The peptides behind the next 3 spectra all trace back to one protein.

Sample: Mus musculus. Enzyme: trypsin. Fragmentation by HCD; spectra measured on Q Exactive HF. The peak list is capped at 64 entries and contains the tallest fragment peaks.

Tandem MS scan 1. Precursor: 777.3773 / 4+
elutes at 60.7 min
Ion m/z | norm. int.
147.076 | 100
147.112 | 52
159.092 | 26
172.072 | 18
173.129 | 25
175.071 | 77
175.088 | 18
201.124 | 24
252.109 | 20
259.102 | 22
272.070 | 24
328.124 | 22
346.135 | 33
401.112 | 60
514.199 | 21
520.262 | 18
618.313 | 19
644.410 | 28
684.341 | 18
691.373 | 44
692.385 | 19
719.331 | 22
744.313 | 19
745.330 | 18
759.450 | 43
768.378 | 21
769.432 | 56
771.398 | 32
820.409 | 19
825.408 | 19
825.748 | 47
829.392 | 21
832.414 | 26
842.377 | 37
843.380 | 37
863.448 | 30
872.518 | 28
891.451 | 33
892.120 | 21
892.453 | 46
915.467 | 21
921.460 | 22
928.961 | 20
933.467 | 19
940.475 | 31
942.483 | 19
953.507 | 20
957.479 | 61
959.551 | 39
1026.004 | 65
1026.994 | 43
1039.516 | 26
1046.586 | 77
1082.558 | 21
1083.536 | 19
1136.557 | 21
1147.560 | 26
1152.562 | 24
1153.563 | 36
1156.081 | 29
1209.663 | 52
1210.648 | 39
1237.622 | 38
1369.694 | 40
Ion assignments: y1 +K (147.112) | y6 (644.410) | y7 +D (759.450) | y8 +I (872.518) | y9 +S (959.551) | y10 +S (1046.586) | y11 +Y (1209.663) | y12 +C[Carbamidomethyl] (1369.694) | y16^2 (928.961) | y17^2 +G (957.479) | y18^2 +H (1026.004) | y18^3 (684.341) | y19^2 +I (1082.558) | y20^2 +F (1156.081) | y21^2 +Y (1237.622) | y21^3 (825.408) | y23^3 +SL (892.120) | b2 +SS (175.071) | b4 +NG (346.135) | y2-NH3 (201.124) | y20-NH3^2 (1147.560) | b4-H2O (328.124) | a2 (147.076) | int NG (172.072) | int SNG (259.102) | y21^3 iso1 (825.748) | y23^3 iso1 (892.453)
Hits:
1. SSNGSSLYFIHGPNLYC[Carbamidomethyl]YSSIDKLNAAK, probability 99%

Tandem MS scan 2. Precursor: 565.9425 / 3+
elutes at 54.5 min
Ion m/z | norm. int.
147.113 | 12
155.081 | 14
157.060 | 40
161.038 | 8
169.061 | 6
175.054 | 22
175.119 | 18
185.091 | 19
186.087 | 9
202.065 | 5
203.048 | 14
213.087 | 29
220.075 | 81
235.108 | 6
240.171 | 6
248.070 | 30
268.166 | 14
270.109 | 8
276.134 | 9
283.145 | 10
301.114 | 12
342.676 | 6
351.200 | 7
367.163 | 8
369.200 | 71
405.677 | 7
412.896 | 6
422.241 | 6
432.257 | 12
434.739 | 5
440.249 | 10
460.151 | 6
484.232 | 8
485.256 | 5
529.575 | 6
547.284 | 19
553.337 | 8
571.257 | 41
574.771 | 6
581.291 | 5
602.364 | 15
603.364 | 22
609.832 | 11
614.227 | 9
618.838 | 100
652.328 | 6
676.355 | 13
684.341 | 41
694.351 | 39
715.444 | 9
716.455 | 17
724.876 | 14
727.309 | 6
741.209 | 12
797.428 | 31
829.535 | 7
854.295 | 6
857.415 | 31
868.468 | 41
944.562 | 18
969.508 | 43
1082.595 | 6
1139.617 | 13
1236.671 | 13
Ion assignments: y1 +R (175.119) | y2 +H[Carbamidomethyl] (369.200) | y3 +D (484.232) | y4 +S (571.257) | y5 +L (684.341) | y5^2 (342.676) | y6 +L (797.428) | y7 +A (868.468) | y7^2 (434.739) | y8 +T (969.508) | y8^2 (485.256) | y9 +L (1082.595) | y10 +G (1139.617) | y11 +P (1236.671) | y11^2 (618.838) | y12^2 +D (676.355) | y13^2 +P (724.876) | b2 +C[Carbamidomethyl]S (248.070) | b4 +PD (460.151) | b6 +PG (614.227) | b7 +L (727.309) | y11-H2O^2 (609.832) | a2 (220.075) | int PG (155.081) | int SP (185.091) | int PD (213.087) | int PGL (268.166) | int DPG (270.109) | int PDPG (367.163) | int PGLTA (440.249) | int PGLTAL (553.337) | int PDPGLT (581.291)
Hits:
1. C[Carbamidomethyl]SPDPGLTALLSDH[Carbamidomethyl]R, probability 90%

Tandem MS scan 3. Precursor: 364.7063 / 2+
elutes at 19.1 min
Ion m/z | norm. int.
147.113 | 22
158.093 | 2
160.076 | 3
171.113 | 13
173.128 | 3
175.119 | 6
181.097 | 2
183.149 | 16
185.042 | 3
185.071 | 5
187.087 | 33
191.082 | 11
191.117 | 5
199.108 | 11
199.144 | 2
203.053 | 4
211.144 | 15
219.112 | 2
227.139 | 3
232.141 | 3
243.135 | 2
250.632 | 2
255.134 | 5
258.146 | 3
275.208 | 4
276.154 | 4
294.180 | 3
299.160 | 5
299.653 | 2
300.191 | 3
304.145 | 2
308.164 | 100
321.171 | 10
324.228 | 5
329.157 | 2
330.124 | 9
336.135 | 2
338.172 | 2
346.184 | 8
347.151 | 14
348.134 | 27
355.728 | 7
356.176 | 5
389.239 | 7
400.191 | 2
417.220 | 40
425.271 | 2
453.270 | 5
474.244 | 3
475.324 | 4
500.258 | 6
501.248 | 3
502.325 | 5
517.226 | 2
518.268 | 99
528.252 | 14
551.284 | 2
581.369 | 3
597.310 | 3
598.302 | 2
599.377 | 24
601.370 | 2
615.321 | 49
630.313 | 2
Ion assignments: y1 +R (175.119) | y2 +G (232.141) | y3 +N (346.184) | y4 +A (417.220) | y5 +T (518.268) | y6 +P (615.321) | y6^2 (308.164) | b2 +LP (211.144) | y1-NH3 (158.093) | y3-NH3 (329.157) | y4-NH3 (400.191) | y5-H2O (500.258) | y5-H2O^2 (250.632) | y6-H2O (597.310) | y6-H2O^2 (299.160) | y6-NH3^2 (299.653) | b3-H2O (294.180) | a2 (183.149) | int PT-CO (171.113) | int PT-H2O (181.097) | int PT (199.108)
Hits:
1. LPTANGR, probability 99%

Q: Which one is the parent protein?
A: Hemopexin (Hpx, Q91X72).

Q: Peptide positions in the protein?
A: LPTANGR (26-32), CSPDPGLTALLSDHR (255-269), SSNGSSLYFIHGPNLYCYSSIDKLNAAK (417-444).

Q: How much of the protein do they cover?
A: Together they cover 50 out of 460 residues (11%).